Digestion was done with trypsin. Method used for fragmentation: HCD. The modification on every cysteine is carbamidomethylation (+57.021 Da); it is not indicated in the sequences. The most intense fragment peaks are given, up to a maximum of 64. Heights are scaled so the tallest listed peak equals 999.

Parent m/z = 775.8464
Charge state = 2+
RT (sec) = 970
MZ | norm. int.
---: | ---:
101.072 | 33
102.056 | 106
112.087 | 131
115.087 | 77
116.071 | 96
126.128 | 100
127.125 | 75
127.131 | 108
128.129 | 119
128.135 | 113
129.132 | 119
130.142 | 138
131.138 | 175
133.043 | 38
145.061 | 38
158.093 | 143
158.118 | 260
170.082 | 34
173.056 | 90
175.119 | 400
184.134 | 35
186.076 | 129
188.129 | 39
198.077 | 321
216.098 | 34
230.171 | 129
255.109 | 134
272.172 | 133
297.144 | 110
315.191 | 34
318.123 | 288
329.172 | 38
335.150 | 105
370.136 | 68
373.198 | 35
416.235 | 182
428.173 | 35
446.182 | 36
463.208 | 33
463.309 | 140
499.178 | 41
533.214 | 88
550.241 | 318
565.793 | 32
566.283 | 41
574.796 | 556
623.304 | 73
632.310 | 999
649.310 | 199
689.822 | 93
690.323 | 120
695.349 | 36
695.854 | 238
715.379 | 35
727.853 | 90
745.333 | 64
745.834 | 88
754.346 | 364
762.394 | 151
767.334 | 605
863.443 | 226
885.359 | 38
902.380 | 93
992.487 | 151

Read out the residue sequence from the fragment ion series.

The precursor m/z of 775.8464 at charge 2+ translates to a neutral mass of 1549.678 Da.

y series | from C-terminus | start H2O + H+ (19.018):
y1 175.119: +156.101 = R
y2 335.150: +160.031 = C(+57.02)
y3 463.208: +128.058 = Q
y4 550.241: +87.033 = S
y5 649.310: +99.069 = V
y6 762.394: +113.084 = L/I
y7 863.443: +101.049 = T
y8 992.487: +129.044 = E
Delta mass, final y ion to intact peptide (MH+): 558.20 = a gap of unknown composition

b ladder, starting at 1.007 for a proton, read from the N-terminus:
b(n) 173.056: +172.049 = a mass that would fit D + G
b(n) 902.380: +729.324 = a gap of unknown composition

Between the cleavages of b 173.056 and y 992.487, by the precursor mass: 386.15 = a gap of unknown composition

Combined: <172.049><386.15>ETLVSQCR. These steps give only the mass of each gap. Mass does not tell L from I, so L stands for either.

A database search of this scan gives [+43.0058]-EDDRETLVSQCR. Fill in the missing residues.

[+43.0058]-E accounts for the 172.049 gap (calc. 172.048).
DDR accounts for the 386.15 gap (calc. 386.155).
The peptide's calculated mass is 1549.679 Da.

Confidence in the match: confident, 99%
Explained peaks:
632.310,y10 2+
767.334,precursor-NH3 2+
574.796,y9 2+
175.119,y1
550.241,y4
318.123,y2-NH3
863.443,y7
649.310,y5
762.394,y6
992.487,y8
158.093,y1-NH3
112.087,imm. R-NH3
690.323,y11 2+ isotope
102.056,imm. E
335.150,y2
902.380,b7
689.822,y11 2+
173.056,b1
533.214,y4-NH3
623.304,y10-H2O 2+
566.283,y9-NH3 2+
145.061,a1
133.043,imm. C(cam)
885.359,b7-NH3
446.182,y3-NH3
216.098,SQ internal
101.072,imm. Q
463.208,y3
565.793,y9-H2O 2+